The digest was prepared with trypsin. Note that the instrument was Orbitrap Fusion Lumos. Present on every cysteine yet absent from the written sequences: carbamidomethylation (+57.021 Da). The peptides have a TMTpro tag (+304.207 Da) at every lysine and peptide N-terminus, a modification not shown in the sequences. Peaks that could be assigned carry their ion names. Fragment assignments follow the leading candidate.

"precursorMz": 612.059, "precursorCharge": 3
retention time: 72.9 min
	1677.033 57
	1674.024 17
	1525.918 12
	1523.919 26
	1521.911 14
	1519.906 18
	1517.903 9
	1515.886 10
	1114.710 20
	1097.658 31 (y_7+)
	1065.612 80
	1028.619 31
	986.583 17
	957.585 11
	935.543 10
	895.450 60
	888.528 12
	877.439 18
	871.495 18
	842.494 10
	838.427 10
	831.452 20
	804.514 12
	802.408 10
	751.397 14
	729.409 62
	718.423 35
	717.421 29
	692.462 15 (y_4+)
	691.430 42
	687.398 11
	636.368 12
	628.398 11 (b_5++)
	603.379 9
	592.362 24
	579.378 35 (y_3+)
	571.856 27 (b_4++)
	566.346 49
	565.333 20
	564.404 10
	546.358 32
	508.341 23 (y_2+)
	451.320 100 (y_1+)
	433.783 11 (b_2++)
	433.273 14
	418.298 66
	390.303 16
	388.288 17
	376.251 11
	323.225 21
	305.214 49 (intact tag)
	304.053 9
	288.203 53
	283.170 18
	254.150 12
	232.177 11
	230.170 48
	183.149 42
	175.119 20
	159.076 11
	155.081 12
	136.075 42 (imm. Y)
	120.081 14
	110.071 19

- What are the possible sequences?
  {"KEYLIAGK": "85%", "KIYELAGK": "10%"}

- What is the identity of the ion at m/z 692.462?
  Ion: y_4+. m/z: 692.462. Corresponds to the last 4 residues (IAGK), charge 1+.